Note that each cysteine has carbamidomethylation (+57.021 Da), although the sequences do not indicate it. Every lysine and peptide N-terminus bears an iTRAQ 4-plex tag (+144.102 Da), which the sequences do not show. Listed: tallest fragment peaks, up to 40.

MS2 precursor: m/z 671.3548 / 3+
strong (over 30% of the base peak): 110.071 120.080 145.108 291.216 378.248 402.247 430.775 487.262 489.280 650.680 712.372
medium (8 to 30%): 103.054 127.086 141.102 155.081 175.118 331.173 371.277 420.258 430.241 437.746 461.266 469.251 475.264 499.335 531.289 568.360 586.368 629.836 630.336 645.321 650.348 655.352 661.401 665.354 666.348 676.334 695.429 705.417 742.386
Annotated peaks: 110.071: imm(H) | 145.108: intact tag | 291.216: y1 | 371.277: b2 | 402.247: y2-H2O | 420.258: y2 | 475.264: b7 2+ | 499.335: b3 | 531.289: y3-NH3 | 568.360: b4-H2O | 586.368: b4 | 645.321: y10 2+ | 661.401: y4 | 665.354: precursor-H2O 3+ | 676.334: b11 2+ | 705.417: b5-H2O
Candidates, best first:
* LIQSHPESAEDLQEK (very high)
PTMs: only the fixed ones
Monoisotopic mass: 2011.0466 Da
Matched intensity: 41%
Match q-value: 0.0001
Source protein: Spectrin alpha chain, non-erythrocytic 1 (SPTAN1, Q13813)
Residues: 1299-1313
Measured neutral mass: 2011.043 Da
Order taken from the database: L1-I2, P6-E7, S8-D11, L12-Q13

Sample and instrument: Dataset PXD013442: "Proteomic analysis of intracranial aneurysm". The sample derives from Homo sapiens. Experimental condition: material: brain vessel tissue; groups in itraq mix: control and three intracranial aneurysm subgroups (pooled). Protease used: trypsin. Run on LTQ Orbitrap, fragmented with HCD.